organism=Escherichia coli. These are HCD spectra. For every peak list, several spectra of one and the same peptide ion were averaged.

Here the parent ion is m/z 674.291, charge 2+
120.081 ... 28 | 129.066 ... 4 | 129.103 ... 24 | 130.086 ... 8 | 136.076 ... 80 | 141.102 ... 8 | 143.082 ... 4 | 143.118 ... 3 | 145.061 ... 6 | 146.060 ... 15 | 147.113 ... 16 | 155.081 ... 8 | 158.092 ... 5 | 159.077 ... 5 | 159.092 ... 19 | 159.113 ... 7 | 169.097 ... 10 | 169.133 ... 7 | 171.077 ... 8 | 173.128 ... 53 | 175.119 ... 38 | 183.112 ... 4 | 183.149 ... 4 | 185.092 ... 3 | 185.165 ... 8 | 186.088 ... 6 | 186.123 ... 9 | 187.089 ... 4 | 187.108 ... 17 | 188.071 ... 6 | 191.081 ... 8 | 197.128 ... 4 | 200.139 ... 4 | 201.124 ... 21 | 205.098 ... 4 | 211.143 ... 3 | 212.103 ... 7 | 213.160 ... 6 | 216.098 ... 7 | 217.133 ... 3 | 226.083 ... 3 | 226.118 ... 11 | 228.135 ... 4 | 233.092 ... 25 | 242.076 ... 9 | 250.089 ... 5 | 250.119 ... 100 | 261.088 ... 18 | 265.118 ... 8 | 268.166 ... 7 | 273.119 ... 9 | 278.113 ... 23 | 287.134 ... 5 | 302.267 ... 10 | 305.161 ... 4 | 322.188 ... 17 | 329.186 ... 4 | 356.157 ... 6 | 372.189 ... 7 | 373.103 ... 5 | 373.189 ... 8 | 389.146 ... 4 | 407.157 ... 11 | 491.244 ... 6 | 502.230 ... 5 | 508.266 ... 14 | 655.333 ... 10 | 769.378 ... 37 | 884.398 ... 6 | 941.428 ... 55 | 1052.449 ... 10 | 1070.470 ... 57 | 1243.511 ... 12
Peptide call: NYEGDNFWFR
P(correct): 0.99
Could also be: none
Mods: none; Chemical formula: C63H78N16O18; Monoisotopic mass: 1346.5680 Da; Share of listed intensity explained: 54%; Backbone bonds with an ion: 8 of 9; Source protein: MltA-interacting protein (mipA, P0A908)
Identified fragments:
175.119: y1
322.188: y2
508.266: y3
655.333: y4
769.378: y5
884.398: y6
941.428: y7
1070.470: y8
278.113: b2
407.157: b3
158.092: y1-NH3
305.161: y2-NH3
491.244: y3-NH3
1052.449: y8-H2O
261.088: b2-NH3
389.146: b3-H2O
250.119: a2
120.081: Imm-F
136.076: Imm-Y
159.092: Imm-W